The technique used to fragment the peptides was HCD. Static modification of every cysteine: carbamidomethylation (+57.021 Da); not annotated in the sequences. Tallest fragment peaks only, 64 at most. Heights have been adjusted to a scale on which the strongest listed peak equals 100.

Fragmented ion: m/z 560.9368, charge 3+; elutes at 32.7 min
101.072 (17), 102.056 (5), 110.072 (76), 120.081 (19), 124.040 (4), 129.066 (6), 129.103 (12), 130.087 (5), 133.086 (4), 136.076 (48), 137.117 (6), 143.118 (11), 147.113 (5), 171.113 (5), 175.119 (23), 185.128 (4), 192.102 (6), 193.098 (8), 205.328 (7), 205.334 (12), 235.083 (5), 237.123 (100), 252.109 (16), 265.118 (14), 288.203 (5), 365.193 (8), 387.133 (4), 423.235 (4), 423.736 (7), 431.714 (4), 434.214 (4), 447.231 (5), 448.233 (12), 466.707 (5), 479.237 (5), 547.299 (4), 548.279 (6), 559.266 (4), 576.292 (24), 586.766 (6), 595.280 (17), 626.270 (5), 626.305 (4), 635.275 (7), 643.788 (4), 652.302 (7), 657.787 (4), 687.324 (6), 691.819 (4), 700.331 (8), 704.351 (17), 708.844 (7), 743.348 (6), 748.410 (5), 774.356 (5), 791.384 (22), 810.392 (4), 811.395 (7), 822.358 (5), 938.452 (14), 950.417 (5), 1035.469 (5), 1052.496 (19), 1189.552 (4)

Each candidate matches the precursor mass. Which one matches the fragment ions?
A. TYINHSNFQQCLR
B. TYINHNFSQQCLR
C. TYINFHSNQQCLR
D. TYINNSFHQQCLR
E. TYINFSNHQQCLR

Which one? B, TYINHNFSQQCLR.

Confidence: 0.99
Fragment matches:
mz,ion
175.119,y1+
288.203,y2+
448.233,y3+
576.292,y4+
704.351,y5+
791.384,y6+
938.452,y7+
1052.496,y8+
1189.552,y9+
595.280,y9++
652.302,y10++
708.844,y11++
265.118,b2+
743.348,b6+
559.266,y4-NH3+
687.324,y5-NH3+
774.356,y6-NH3+
1035.469,y8-NH3+
586.766,y9-NH3++
643.788,y10-NH3++
700.331,y11-NH3++
237.123,a2+
252.109,NH internal
365.193,INH internal
479.237,INHN internal
101.072,immonium Q
110.072,immonium H
120.081,immonium F
136.076,immonium Y